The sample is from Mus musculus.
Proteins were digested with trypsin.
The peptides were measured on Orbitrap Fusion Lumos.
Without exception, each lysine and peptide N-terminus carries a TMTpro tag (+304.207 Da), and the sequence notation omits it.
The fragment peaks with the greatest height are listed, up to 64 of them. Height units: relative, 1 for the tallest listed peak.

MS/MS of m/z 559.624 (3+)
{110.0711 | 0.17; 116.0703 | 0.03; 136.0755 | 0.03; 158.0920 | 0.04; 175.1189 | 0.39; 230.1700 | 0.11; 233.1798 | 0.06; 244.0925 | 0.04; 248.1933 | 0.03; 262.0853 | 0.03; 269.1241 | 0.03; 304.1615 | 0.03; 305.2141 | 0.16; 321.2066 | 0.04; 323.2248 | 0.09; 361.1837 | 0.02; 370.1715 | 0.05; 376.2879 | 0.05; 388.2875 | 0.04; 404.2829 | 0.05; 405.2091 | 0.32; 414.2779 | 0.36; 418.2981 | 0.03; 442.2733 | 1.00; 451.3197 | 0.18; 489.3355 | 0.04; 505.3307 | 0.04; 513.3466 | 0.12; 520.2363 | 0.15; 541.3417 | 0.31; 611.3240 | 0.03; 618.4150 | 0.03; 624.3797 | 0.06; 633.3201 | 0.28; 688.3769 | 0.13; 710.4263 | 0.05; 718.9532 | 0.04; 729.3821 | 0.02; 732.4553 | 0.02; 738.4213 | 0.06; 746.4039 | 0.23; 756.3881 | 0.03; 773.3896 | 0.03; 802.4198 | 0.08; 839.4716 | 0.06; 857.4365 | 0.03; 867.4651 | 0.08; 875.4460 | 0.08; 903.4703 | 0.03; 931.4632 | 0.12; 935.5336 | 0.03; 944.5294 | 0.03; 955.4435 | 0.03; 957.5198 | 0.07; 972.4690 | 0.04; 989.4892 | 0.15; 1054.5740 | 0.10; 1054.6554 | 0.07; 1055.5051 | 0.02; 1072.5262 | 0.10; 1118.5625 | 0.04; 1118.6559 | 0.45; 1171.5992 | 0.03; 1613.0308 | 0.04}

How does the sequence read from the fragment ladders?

Neutral precursor mass: 1675.850 Da, from m/z 559.624 at charge 3+.

y series read C-terminus first; origin at water plus a proton (19.018):
y1 175.1189: +156.1011 = R
y2 304.1615: +129.0426 = E
y3 405.2091: +101.0476 = T
y4 520.2363: +115.0272 = D
y5 633.3201: +113.0838 = L/I
y6 746.4039: +113.0838 = L/I
y7 875.4460: +129.0421 = E
y8 989.4892: +114.0432 = N
From the last y ion up to MH+: 687.37 = residues left unassigned

Starting from a proton (1.007), the b series reads from the N-terminus:
b1 442.2733: +441.2660 = H with the terminal +304.21
b2 541.3417: +99.0684 = V
b3 688.3769: +147.0352 = M(+15.99)
b4 802.4198: +114.0429 = N
b5 931.4632: +129.0434 = E

The sequence assigned to this spectrum is HVM[Oxidation]NELLDTER, and its computed mass is 1675.852 Da. Caveat: nothing in these steps tells L from I.

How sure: 99%
Matched peaks: 110.07 = imm(H), 158.09 = y1-NH3, 175.12 = y1, 244.09 = internal NE, 262.09 = internal M[Oxidation]N, 304.16 = y2, 305.21 = cleaved tag, 405.21 = y3, 414.28 = a1, 442.27 = b1, 513.35 = a2, 520.24 = y4, 541.34 = b2, 624.38 = b3-CH4SO, 633.32 = y5, 688.38 = b3, 729.38 = y6-NH3, 738.42 = b4-CH4SO, 746.40 = y6, 802.42 = b4, 857.44 = y7-H2O, 867.47 = b5-CH4SO, 875.45 = y7, 903.47 = a5, 931.46 = b5, 972.47 = y8-NH3, 989.49 = y8, 1072.53 = y9-CH4SO, 1171.60 = y10-CH4SO